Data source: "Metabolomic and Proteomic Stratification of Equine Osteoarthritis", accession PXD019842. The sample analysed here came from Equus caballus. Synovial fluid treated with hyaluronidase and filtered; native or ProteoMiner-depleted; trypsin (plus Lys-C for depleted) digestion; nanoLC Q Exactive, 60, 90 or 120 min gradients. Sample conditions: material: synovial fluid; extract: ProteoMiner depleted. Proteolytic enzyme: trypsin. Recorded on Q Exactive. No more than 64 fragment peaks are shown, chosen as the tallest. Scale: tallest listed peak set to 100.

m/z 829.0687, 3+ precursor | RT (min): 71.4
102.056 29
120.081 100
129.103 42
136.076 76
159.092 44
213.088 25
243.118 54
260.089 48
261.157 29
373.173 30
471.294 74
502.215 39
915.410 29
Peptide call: [Carbamidomethyl]-SDIEIENGFISEPDFTYPLNK
Confidence in the match: speculative
Other candidates: none
Peaks accounted for:
Imm-E 102.056
Imm-F 120.081
y1-H2O 129.103
Imm-Y 136.076
internal PD 213.088
b2 260.089
y2 261.157
b3 373.173
y4 471.294
b4 502.215
b8 915.410